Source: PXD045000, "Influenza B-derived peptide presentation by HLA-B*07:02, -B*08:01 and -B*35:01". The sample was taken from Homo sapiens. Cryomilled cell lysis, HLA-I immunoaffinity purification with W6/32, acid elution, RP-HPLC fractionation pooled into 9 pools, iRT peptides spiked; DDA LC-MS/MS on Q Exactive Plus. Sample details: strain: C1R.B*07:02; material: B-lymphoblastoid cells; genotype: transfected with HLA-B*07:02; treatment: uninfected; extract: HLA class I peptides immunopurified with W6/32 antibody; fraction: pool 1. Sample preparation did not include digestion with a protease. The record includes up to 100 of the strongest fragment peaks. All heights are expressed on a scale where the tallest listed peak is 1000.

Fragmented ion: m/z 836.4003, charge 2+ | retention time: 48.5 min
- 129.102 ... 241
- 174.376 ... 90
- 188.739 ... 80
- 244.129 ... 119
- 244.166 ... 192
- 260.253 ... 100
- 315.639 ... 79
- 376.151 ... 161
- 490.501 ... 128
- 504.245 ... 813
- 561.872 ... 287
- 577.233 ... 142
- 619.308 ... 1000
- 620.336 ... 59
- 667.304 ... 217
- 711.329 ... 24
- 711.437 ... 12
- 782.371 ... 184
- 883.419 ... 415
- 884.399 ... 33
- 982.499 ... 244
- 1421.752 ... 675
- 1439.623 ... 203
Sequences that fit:
1. LDGGSM(+15.99)LVTYPYDKP	0.90
Precursor error: -0.1 ppm; Share of listed intensity explained: 59%; Bond coverage: 6 of 14; Protein: Carboxypeptidase D (CPD, O75976); Position in protein: 1095-1109; Protein's organism: Homo sapiens; Precursor neutral mass: 1670.786 Da; Residues whose order the peaks leave open: L1-M6, P11-D13, K14-P15
Annotation:
* 244.129 = internal DK
* 244.166 = y2
* 376.151 = internal PYD
* 504.245 = y4-H2O
* 577.233 = b6
* 619.308 = y5
* 782.371 = y6
* 883.419 = y7
* 982.499 = y8